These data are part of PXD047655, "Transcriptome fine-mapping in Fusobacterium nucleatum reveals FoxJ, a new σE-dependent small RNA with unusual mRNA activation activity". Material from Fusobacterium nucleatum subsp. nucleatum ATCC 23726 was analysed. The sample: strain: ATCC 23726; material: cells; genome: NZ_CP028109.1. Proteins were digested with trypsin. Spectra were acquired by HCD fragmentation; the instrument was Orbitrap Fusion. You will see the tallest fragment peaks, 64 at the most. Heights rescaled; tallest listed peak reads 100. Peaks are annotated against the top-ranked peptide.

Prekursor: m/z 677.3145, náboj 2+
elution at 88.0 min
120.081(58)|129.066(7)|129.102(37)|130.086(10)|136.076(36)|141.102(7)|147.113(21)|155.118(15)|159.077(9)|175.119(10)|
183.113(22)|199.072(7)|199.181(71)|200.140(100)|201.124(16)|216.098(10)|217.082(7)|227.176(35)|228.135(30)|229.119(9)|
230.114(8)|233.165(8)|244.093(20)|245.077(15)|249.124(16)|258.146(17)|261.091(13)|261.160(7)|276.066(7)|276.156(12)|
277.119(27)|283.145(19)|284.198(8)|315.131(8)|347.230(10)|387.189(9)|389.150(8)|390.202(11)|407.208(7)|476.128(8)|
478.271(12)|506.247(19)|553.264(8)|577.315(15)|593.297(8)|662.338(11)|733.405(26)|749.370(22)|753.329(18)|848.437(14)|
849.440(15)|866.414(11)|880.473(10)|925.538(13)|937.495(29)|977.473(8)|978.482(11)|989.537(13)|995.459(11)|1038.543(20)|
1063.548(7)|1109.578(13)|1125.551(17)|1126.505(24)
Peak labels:
- y1-H2O, 129.102
- y1-NH3, 130.086
- y1, 147.113
- a2, 200.140
- b2, 228.135
- y3, 347.230
- IC(cam)D internal, 389.150
- y4, 478.271
- y5, 593.297
- y6, 753.329
- y7, 866.414
- y8, 995.459
- y9, 1126.505
Sequence: NIMEIC(cam)DMSIK [very strong, 99%]
Molecular formula: C55H96N14O19S3 | Monoisotopic mass: 1352.6138 Da | Precursor mass error: +0.5 ppm | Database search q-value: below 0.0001
Probably mixed in: ILFEVSGVTEEK (2+), giving b2 227.176, y2 276.156, y4 506.247, y6 662.338, y7 749.370, y8 848.437